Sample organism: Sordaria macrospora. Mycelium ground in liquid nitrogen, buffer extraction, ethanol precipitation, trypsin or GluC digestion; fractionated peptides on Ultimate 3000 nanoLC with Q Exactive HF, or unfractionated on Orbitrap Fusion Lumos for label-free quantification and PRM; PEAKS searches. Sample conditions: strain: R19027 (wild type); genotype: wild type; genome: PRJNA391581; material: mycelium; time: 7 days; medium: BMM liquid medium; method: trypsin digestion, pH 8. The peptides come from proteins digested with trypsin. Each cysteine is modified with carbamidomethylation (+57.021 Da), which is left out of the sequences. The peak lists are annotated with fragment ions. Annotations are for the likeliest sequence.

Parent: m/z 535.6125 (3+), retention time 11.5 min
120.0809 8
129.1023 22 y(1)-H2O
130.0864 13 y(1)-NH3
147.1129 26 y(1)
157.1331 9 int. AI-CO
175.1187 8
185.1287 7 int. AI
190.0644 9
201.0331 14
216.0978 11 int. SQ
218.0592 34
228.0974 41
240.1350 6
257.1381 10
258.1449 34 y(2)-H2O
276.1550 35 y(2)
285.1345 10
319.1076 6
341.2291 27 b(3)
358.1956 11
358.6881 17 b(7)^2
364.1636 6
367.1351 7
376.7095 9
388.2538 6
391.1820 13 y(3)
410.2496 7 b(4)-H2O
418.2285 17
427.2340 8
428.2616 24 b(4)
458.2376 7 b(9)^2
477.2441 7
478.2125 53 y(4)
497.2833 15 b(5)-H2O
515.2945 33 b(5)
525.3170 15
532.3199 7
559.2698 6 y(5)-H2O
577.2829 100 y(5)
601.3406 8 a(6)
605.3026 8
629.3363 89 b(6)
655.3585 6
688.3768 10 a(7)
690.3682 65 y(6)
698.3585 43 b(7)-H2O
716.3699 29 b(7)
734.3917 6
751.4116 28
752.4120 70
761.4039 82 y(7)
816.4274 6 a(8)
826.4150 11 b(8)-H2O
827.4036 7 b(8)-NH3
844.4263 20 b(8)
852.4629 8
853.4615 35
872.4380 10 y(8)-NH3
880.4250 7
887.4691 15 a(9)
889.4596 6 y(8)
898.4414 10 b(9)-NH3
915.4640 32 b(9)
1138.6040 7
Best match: RAISSNSQAIVSDEK 99%
Mods: none; Monoisotopic mass: 1603.8166 Da; Matched intensity: 69%; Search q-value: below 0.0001; Protein's organism: Sordaria macrospora; Measured neutral mass: 1603.816 Da; Order not shown by the fragments: R1-I3